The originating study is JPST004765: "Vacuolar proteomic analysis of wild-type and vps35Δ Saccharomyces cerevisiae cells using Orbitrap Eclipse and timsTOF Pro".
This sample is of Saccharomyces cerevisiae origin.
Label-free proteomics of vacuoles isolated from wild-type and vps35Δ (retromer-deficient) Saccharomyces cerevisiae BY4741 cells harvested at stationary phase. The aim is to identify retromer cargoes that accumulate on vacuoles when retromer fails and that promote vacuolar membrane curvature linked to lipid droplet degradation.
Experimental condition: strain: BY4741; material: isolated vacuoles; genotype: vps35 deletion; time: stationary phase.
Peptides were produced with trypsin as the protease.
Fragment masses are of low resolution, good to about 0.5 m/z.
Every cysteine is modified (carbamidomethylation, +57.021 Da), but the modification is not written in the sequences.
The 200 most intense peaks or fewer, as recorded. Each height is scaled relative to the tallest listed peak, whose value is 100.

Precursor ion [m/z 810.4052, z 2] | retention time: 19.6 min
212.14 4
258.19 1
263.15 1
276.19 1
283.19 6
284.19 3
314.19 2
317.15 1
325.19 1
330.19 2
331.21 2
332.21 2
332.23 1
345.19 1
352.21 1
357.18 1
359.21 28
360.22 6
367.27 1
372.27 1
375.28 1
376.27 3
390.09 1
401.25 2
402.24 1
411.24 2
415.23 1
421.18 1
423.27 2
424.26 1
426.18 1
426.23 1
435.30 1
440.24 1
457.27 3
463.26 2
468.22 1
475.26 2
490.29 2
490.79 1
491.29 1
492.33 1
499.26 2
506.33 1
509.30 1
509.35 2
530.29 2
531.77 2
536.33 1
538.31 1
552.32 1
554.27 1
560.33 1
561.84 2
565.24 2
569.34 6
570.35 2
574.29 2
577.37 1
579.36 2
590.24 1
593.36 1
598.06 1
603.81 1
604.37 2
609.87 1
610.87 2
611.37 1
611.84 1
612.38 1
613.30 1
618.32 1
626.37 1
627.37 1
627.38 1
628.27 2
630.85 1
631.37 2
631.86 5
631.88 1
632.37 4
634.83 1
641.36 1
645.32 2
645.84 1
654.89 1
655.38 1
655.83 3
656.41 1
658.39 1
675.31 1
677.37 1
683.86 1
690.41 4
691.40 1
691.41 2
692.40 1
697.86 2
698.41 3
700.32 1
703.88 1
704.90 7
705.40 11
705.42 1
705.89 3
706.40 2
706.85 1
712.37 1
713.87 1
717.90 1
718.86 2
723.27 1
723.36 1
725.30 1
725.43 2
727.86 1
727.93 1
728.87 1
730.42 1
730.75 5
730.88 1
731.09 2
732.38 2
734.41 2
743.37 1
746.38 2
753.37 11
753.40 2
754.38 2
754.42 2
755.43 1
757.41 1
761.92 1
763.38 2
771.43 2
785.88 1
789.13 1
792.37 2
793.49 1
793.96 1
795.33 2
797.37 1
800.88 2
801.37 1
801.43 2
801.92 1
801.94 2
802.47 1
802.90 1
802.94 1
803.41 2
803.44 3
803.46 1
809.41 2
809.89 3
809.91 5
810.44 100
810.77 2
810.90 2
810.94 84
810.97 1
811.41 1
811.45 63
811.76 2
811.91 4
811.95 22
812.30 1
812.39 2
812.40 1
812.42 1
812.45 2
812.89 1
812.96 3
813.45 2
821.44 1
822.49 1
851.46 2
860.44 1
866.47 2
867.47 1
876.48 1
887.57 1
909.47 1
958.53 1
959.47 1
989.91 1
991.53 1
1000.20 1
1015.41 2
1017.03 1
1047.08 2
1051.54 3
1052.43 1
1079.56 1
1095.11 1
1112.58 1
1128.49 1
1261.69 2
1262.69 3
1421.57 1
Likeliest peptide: PNFPIGQISENFEK
Probability correct: 99%
Modified residues: none | Matched intensity: 13% | Protein's organism: Saccharomyces cerevisiae | Observed mass: 1618.796 Da
Matched peaks: 276.19 [y(2)], 423.27 [y(3)], 753.37 [y(6)], 866.47 [y(7)], 1051.54 [y(9)], 1261.69 [y(11)], 631.37 [y(11)++], 704.90 [y(12)++], 212.14 [b(2)], 359.21 [b(3)], 569.34 [b(5)], 626.37 [b(6)], 258.19 [y(2)-H2O], 552.32 [b(5)-NH3], 331.21 [a(3)], 360.22 [b(3) isotope], 570.35 [b(5) isotope], 1052.43 [y(9) isotope]